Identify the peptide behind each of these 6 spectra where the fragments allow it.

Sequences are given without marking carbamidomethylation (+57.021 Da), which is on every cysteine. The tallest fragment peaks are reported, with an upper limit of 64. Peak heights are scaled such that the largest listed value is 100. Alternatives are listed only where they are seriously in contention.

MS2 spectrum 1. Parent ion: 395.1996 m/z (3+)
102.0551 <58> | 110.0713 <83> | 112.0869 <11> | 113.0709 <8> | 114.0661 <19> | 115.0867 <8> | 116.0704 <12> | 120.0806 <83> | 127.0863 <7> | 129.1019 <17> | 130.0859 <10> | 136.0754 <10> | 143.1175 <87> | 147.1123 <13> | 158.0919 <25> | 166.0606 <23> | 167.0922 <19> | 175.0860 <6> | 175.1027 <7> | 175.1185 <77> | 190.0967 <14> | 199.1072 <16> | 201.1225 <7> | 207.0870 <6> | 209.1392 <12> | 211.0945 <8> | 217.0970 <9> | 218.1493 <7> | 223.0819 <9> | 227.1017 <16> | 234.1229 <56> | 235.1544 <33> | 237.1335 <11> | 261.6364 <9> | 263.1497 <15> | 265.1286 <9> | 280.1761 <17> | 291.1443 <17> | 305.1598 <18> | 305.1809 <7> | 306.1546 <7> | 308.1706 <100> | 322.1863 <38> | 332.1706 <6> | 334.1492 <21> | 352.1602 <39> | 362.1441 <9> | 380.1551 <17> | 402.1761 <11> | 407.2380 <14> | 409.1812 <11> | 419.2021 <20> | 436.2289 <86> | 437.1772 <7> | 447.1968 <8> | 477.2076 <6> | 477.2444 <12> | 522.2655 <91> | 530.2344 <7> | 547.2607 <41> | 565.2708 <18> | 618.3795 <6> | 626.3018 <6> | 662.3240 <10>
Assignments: no ion series assigned
Leading candidate: none found

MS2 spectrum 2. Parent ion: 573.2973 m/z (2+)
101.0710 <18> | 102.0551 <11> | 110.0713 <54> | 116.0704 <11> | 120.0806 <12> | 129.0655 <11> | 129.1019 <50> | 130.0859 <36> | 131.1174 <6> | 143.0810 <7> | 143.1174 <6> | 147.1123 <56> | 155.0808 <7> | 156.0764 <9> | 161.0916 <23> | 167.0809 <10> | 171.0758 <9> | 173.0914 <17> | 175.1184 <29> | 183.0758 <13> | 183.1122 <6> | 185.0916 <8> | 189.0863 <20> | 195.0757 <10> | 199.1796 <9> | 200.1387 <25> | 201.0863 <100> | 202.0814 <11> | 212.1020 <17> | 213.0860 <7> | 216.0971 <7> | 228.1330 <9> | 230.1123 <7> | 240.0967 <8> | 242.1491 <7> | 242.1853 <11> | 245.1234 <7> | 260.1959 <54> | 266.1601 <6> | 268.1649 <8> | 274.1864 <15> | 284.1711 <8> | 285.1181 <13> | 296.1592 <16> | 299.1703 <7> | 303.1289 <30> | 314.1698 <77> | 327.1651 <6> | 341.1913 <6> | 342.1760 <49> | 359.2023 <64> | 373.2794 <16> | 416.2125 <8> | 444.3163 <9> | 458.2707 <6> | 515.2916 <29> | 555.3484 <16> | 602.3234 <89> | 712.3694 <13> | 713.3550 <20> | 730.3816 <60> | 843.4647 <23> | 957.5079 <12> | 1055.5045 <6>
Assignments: no ion series assigned
Leading candidate: no reliable match

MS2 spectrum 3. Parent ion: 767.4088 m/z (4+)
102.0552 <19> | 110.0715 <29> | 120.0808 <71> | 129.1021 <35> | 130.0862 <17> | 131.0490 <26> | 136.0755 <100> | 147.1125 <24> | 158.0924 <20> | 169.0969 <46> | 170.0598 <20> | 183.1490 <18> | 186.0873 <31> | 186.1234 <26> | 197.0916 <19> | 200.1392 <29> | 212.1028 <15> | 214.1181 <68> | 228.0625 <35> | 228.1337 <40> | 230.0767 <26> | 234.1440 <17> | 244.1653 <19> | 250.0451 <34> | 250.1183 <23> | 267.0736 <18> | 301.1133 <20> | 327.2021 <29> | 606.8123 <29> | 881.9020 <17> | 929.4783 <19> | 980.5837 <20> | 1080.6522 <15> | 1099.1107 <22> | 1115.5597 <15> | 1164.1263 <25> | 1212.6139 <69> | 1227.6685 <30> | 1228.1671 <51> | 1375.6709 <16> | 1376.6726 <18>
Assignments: y1 +K = 147.1125 | y2 +S = 234.1440 | y7 = 929.4783 | y8 +W = 1115.5597 | y9 +P = 1212.6139 | y9(2+) = 606.8123 | y10 +Y = 1375.6709 | y18(2+) = 1099.1107 | y21(2+) +GAE = 1227.6685 | b2 +VN = 214.1181 | y1-H2O = 129.1021 | y1-NH3 = 130.0862 | b2-NH3 = 197.0916 | a2 = 186.1234 | NA-CO internal = 158.0924 | NA internal = 186.0873 | VGA internal = 228.1337 | DN internal = 230.0767 | NAD internal = 301.1133 | E immonium = 102.0552 | F immonium = 120.0808 | Y immonium = 136.0755 | y21(2+)+i = 1228.1671 | y10+i = 1376.6726
Leading candidate: VNADNVGAEALGRLLVVYPWTQRYFSK
Chance of being right: 90%
Chemical formula: C141H216N38O39
Monoisotopic mass: 3065.6087 Da
Bonds covered: 9 of 26
From protein: Hemoglobin subunit beta-2 (P11517)
Species: Rattus norvegicus
Order not fixed by the main ion series: V1-N2, A3-V6, G7-E9, A10-V17, T21-F25

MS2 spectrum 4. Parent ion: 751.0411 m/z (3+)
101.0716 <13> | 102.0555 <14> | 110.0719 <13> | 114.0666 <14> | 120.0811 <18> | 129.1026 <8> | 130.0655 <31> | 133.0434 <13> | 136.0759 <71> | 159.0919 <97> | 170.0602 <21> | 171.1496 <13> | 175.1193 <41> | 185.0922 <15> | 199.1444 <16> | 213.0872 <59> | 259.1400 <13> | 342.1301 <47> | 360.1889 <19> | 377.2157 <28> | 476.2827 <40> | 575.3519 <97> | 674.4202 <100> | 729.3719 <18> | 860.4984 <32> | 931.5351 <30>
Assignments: no ion series assigned
Leading candidate: unassigned

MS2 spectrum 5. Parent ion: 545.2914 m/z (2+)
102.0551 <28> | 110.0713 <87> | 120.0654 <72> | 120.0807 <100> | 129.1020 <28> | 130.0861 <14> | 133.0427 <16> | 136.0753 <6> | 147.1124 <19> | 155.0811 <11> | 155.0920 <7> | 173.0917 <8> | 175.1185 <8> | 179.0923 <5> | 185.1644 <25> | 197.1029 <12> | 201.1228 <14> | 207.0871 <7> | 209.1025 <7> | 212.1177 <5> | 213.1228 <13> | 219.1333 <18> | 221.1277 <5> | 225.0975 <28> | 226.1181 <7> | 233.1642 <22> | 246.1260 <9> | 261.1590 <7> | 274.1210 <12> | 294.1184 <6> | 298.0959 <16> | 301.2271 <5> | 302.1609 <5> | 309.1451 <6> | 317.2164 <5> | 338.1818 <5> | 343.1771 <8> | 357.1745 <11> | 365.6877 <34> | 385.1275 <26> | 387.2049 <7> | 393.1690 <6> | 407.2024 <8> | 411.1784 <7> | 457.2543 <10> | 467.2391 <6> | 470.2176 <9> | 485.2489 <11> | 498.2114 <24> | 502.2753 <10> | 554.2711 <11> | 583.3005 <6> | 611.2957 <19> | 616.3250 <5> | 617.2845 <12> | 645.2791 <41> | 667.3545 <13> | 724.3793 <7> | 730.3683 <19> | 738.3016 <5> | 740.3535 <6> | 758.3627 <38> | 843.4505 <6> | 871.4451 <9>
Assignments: no ion series assigned
Leading candidate: no reliable match

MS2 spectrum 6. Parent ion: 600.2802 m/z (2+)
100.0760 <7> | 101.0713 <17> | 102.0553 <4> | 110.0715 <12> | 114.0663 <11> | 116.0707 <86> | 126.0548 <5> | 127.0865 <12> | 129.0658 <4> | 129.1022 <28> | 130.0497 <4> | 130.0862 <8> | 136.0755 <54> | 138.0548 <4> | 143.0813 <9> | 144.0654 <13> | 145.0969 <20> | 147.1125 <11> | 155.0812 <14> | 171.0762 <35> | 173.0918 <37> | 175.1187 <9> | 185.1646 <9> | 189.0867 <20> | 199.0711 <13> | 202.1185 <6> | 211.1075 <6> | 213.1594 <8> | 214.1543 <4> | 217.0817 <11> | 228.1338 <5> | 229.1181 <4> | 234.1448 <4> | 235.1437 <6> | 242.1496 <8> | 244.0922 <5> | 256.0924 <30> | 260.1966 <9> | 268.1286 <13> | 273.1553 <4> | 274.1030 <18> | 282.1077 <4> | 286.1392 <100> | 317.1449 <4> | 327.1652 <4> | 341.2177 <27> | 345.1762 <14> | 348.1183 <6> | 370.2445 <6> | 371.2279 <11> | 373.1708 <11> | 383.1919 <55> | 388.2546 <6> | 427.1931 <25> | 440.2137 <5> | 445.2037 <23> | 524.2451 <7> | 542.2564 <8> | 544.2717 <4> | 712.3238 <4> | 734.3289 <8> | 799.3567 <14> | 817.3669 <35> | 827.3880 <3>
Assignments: no ion series assigned
Leading candidate: none found

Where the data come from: The sample analysed here came from Rattus norvegicus. Protein cleavage by trypsin.